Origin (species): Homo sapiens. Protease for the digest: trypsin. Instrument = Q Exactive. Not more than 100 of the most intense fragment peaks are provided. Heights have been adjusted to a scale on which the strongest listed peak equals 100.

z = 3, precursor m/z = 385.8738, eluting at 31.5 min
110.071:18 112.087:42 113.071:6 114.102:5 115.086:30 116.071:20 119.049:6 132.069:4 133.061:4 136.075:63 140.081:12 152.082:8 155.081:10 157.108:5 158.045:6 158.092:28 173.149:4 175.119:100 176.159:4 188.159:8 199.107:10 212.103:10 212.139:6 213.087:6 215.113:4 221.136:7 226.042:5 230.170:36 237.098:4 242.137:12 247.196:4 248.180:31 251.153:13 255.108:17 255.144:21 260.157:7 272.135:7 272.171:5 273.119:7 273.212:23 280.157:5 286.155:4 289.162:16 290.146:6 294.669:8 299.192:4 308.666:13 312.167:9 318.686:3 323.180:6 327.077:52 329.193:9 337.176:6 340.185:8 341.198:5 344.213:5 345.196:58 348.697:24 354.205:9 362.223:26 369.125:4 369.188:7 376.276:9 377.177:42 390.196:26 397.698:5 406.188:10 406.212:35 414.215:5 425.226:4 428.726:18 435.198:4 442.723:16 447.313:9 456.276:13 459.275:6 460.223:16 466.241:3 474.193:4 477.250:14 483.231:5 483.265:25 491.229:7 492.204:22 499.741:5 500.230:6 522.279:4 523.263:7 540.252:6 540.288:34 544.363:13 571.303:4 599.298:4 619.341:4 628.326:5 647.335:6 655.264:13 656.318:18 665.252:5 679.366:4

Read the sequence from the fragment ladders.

Precursor m/z = 385.8738, charge = 3+, neutral mass = 1154.600 Da.

y series, read from the C-terminus, starting from water plus a proton (19.018):
y1 175.119: +156.101 = R
y2 272.171: +97.052 = P
y3 329.193: +57.022 = G
y5 483.265: +154.072 = a gap that could be G + P
y6 540.288: +57.023 = G
Delta mass, final y ion to intact peptide (MH+): 615.32 = a gap, left open

Reading the b ions from the N-terminus, with a proton (1.007) as the start:
b1 345.196: +344.189 = maybe D, after taking off the terminal +229.16
b2 460.223: +115.027 = D

Given the precursor mass, the b ion at 460.223 and the y ion at 540.288 break bonds that are 156.10 apart: R

From these steps alone: <344.189>DRG<154.072>GPR.

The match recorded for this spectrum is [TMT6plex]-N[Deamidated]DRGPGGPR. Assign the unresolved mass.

344.189 Da is [TMT6plex]-N[Deamidated], whose residues add up to 344.190.
154.072 Da is PG, whose residues add up to 154.074.
Whole peptide: calculated 1154.600 Da, measured 1154.600.

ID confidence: confident, 99%
Fragment matches:
112.087	immonium R-NH3
157.108	y1-H2O
158.092	y1-NH3
175.119	y1
212.103	GPG internal
230.170	tag ion
242.137	y5++
255.144	y2-NH3
272.171	y2
308.666	b3++
312.167	y3-NH3
329.193	y3
337.176	b4++
340.185	y7-NH3++
345.196	b1
348.697	y7++
369.188	y4-NH3
397.698	y8-NH3++
406.212	y8++
414.215	b6++
442.723	b7++
460.223	b2
466.241	y5-NH3
483.265	y5
523.263	y6-NH3
540.288	y6
599.298	b3-NH3
656.318	b4-NH3
679.366	y7-NH3